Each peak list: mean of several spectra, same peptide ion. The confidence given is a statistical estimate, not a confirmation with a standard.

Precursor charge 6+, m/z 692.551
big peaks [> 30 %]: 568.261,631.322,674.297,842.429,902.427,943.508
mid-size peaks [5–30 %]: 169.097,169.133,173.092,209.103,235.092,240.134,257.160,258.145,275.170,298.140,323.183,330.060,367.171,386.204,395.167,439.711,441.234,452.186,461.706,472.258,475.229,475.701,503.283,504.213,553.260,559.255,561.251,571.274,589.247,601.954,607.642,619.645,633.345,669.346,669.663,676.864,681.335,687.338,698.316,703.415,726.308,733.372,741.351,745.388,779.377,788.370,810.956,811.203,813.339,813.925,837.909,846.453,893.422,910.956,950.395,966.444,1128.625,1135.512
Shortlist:
1. (ac)-AIRLYKLAVALGVFIVSAPAFSHGHHSHGKPLTEVEQK: 70%
2. AIRLYK(ac)LAVALGVFIVSAPAFSHGHHSHGKPLTEVEQK: 20%
The site of the modification is ambiguous.
Taxon: Escherichia coli
Marked peaks (top candidate): 240.134 (internal APA), 257.160 (y2-18), 258.145 (y2-17), 275.170 (y2), 323.183 (internal HGK), 386.204 (y3-18), 441.234 (internal PLTE), 472.258 (y8(2+)), 503.283 (y4), 607.642 (y16(3+)), 633.345 (y11(2+)), 669.346 (internal PLTEVE), 676.864 (y12(2+)), 733.372 (y6), 745.388 (y13(2+)), 813.925 (y14(2+)), 842.429 (y15(2+)), 846.453 (y7), 910.956 (y16(2+)), 943.508 (y8), 1128.625 (y10)

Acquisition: The biological material was derived from Escherichia coli. The spectra were recorded with HCD fragmentation.